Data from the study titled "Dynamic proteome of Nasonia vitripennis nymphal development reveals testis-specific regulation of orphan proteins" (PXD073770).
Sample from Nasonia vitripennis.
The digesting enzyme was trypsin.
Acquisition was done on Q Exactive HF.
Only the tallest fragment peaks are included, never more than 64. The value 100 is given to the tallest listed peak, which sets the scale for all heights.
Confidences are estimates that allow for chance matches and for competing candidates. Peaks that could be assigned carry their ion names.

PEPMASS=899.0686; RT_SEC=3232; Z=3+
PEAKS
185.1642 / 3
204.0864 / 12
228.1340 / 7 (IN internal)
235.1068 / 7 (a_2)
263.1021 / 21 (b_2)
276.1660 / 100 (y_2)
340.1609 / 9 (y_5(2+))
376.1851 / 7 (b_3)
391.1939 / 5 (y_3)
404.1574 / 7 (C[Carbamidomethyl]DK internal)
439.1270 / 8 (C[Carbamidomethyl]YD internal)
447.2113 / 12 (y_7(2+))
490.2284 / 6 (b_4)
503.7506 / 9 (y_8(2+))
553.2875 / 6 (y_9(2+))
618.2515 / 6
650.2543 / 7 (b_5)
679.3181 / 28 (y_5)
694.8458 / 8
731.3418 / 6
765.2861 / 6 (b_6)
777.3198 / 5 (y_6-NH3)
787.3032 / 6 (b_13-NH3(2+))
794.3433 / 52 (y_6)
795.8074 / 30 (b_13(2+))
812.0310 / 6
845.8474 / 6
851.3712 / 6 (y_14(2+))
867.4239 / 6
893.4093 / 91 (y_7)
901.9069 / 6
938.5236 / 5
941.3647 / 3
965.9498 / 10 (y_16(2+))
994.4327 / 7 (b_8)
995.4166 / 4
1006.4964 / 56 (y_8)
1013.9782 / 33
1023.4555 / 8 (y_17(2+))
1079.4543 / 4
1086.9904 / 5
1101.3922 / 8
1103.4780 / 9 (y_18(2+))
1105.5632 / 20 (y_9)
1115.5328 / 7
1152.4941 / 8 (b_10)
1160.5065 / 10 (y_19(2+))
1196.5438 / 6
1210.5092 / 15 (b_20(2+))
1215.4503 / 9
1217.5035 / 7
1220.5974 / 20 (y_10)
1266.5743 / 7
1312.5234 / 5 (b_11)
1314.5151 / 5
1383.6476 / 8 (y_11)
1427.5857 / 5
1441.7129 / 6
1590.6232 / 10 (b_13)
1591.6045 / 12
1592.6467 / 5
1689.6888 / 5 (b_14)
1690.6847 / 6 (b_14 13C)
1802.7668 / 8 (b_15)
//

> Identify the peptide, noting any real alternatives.
  FDINC[Carbamidomethyl]DKTGTC[Carbamidomethyl]YDVIVDC[Carbamidomethyl]KDTR (prob. 99%)

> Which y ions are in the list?
y2, y3, y5, y6, y7, y8, y9, y10, y11, y14, y16, y17, y18 and y19.

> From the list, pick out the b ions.
b2, b3, b4, b5, b6, b8, b10, b11, b13, b14, b15 and b20.

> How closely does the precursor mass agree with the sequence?
The deviation from the calculated m/z of 899.0647 is +4.3 ppm.